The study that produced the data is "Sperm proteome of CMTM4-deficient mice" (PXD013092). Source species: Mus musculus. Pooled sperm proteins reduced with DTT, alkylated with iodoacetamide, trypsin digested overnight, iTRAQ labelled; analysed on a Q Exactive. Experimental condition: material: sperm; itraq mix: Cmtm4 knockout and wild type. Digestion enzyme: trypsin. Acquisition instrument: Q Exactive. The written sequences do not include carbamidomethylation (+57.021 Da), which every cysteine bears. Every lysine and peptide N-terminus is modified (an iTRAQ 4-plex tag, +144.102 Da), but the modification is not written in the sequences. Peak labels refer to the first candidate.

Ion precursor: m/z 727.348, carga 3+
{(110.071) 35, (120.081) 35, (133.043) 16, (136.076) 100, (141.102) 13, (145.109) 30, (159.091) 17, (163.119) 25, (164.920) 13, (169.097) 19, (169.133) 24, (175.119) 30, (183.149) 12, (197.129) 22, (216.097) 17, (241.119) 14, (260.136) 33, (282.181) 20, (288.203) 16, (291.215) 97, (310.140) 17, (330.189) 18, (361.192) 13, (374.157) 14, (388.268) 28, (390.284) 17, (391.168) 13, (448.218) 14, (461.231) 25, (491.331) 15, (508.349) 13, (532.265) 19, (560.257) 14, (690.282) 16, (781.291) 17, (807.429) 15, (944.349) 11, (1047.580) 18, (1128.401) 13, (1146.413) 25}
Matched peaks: 330.189 [b2 +NA], 461.231 [b3 +M], 781.291 [b5 +CC], 944.349 [b6 +Y], 1146.413 [b8 +N(+0.98)S], 1128.401 [b8-H2O], 282.181 [int(PAI)], 508.349 [int(PAIIL)], 133.043 [imm C(cam)], 136.076 [imm Y], 145.109 [whole tag]
Possible sequences:
- NAMCCYN(+0.98)SPAIILPVSQP 75%
- none of these 25%
Observed mass: 2179.022 Da